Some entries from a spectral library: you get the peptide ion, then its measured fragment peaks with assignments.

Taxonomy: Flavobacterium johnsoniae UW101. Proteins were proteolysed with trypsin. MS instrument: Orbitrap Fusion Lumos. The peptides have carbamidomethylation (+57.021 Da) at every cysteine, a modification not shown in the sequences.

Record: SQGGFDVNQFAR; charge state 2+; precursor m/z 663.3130
120.080 = 87 (imm. F)
129.102 = 39
136.075 = 68
143.117 = 45
147.112 = 27
164.034 = 22
171.076 = 25
171.112 = 19
175.087 = 23
175.119 = 99 (y1)
178.218 = 20
181.061 = 138
188.103 = 23 (a2)
198.087 = 36 (b2-H2O)
199.071 = 86 (b2-NH3)
216.098 = 327 (b2)
226.082 = 23
229.130 = 18 (y2-NH3)
243.109 = 22 (int NQ)
244.093 = 56
246.156 = 71 (y2)
255.108 = 17 (b3-H2O)
256.093 = 21 (b3-NH3)
263.103 = 23 (int FD)
263.139 = 25
273.119 = 70 (b3)
277.092 = 19
313.115 = 21 (b4-NH3)
330.141 = 23 (b4)
345.155 = 21
373.151 = 19
377.146 = 50 (int GGFD)
393.225 = 84 (y3)
407.155 = 24
432.190 = 34
446.260 = 22
459.198 = 21 (b5-H2O)
483.459 = 18
488.178 = 25
521.282 = 39 (y4)
539.187 = 21
610.795 = 43 (y11-H2O 2+)
618.300 = 44 (y5-NH3)
635.326 = 252 (y5)
636.793 = 24
717.367 = 18 (y6-NH3)
734.394 = 253 (y6)
741.395 = 18
787.455 = 18
790.925 = 33
849.421 = 359 (y7)
858.496 = 40
956.440 = 26
994.477 = 20
995.434 = 23
996.491 = 108 (y8)
1025.423 = 23
1053.511 = 190 (y9)
1093.507 = 64 (y10-NH3)
1110.532 = 999 (y10)
1111.678 = 27
1154.454 = 28
1221.560 = 54 (y11-NH3)
1269.615 = 29
Confidence in the match: 0.99

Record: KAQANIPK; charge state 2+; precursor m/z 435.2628
100.489 = 59
101.107 = 70 (a1)
109.914 = 64
111.444 = 66
111.652 = 62
114.745 = 59
116.451 = 59
122.905 = 68
129.102 = 726 (y1-H2O)
130.391 = 75
147.112 = 184 (y1)
153.065 = 87
153.383 = 78
155.117 = 98
157.240 = 91
191.951 = 86
192.194 = 83
226.154 = 244 (y2-H2O)
243.093 = 109
244.165 = 999 (y2)
313.243 = 105
375.771 = 111
496.250 = 352 (b5-NH3)
513.277 = 105 (b5)
598.364 = 226 (a6)
609.337 = 130 (b6-NH3)
626.360 = 275 (b6)
670.385 = 128 (y6)
676.377 = 130
719.391 = 99
741.423 = 265 (y7)
866.695 = 114
Confidence in the match: 0.99